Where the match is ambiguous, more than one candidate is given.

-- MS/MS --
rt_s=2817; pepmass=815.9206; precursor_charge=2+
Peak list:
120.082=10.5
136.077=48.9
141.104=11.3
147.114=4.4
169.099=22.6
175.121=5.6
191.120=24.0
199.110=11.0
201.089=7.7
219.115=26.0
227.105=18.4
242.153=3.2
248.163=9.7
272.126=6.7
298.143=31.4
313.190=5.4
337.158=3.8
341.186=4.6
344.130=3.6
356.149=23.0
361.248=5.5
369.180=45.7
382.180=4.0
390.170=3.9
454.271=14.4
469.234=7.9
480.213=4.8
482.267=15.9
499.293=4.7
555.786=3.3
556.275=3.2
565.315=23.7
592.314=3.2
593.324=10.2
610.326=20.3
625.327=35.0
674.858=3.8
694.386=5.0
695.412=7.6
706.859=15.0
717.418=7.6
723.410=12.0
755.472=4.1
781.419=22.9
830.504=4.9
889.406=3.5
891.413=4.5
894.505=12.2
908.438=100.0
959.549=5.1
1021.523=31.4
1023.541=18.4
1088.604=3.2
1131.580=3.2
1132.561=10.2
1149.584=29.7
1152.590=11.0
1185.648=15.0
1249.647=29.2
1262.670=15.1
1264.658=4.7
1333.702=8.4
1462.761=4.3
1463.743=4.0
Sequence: PAEALQLPMDYVQR
Posterior probability: 0.99
Mods: none; Elemental formula: C72H115N19O22S; Calculated mass: 1629.8185 Da; Error: +5.0 ppm; Intensity explained: 57%; From protein: Phenylalanine--tRNA ligase alpha subunit (FARSA, Q9Y285); Location: 282-295; Protein's organism: Homo sapiens; Order not shown by the fragments: P1-A2, P8-D10, Y11-Q13
Fragment assignments:
175.121 y1
565.315 y4
908.438 y7
1021.523 y8
1149.584 y9
1262.670 y10
1333.702 y11
1462.761 y12
169.099 b2
298.143 b3
369.180 b4
482.267 b5
610.326 b6
723.410 b7
891.413 y7-NH3
1131.580 y9-H2O
1132.561 y9-NH3
592.314 b6-H2O
141.104 a2
341.186 a4
454.271 a5
695.412 a7
201.089 AE internal
242.153 LQ internal
272.126 AEA internal
313.190 ALQ internal
344.130 PMD internal
136.077 immonium Y

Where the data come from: Sample source (organism): Homo sapiens. Fragmentation was carried out by HCD.